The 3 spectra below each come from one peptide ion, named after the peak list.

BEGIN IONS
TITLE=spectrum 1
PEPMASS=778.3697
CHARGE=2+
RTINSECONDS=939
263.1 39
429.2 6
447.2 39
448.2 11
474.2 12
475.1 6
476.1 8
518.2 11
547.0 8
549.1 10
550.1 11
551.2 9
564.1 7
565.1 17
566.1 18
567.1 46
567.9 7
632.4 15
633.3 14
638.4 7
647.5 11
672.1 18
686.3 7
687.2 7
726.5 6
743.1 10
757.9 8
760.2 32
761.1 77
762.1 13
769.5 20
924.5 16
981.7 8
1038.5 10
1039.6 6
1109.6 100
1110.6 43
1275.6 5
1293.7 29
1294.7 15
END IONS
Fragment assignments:
- y2+, 263.1
- y4-H2O+, 429.2
- y4+, 447.2
- y4+ isotope, 448.2
- y5+, 518.2
- y7+, 632.4
- b13-H2O++, 638.4
- b13++, 647.5
- y13++, 672.1
- y8+, 760.2
- parent-H2O++, 769.5
- b8+, 924.5
- b9+, 981.7
- b10+, 1038.5
- b10+ isotope, 1039.6
- b11+, 1109.6
- b11+ isotope, 1110.6
- b13-H2O+, 1275.6
- b13+, 1293.7
- b13+ isotope, 1294.7
Best match: NVLGHM(ox)QQGGAPSPF
How sure: high
Not ruled out: nothing close
Cleavage: one end was not made by the enzyme

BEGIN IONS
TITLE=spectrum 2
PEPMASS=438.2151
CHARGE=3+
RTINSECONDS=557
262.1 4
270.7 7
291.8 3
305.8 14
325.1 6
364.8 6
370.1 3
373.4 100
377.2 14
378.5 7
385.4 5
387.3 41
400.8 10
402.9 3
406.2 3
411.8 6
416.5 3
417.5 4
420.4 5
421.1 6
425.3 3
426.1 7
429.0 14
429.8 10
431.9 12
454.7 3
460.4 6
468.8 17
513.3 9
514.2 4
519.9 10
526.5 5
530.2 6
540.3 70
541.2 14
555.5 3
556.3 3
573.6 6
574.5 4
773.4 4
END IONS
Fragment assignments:
- y2+, 262.1
- b5++, 305.8
- y3+, 377.2
- b6++, 387.3
- y6++ or y9+++, 400.8
- b7++, 468.8
- b4+, 513.3
- b4+ isotope, 514.2
- b8++, 526.5
- y4+, 540.3
- y4+ isotope, 541.2
- b6+, 773.4
Best match: LRENPYYDSR
How sure: high
Not ruled out: nothing close
Cleavage: one end was not made by the enzyme

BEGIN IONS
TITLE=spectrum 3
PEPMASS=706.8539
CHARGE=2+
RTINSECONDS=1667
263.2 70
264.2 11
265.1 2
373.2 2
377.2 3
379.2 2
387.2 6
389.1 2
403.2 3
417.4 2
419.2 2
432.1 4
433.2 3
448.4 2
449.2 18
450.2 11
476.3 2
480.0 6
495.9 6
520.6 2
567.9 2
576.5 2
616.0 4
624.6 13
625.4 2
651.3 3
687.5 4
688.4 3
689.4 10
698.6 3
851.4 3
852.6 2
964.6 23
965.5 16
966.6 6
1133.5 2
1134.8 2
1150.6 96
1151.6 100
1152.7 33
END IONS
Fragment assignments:
- y2+, 263.2
- a3+, 377.2
- b3-H2O+, 387.2
- y3+, 449.2
- b4+, 476.3
- b10++ or y10-H2O++, 624.6
- b6-NH3+, 687.5
- b7+, 851.4
- b8+, 964.6
- b8+ isotope, 965.5
- b9-NH3+, 1133.5
- b9+, 1150.6
Best match: FKEANNFLWPF
How sure: high
Not ruled out: nothing close
Cleavage: one end was not made by the enzyme

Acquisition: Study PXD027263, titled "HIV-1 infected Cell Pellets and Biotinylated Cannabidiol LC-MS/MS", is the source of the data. Organism(s): Homo sapiens. Cell lysates incubated with biotinylated CBD or D-biotin, streptavidin-Sepharose pull-down, TNE50/TNE300 washes; on-bead reduction, alkylation, trypsin digest, ZipTip; nanoLC C18 60 min gradient, Orbitrap Fusion DDA with CID. Digest: trypsin. MS/MS on Orbitrap Fusion, fragmentation by CID. Fragment m/z values are accurate only to about 0.5.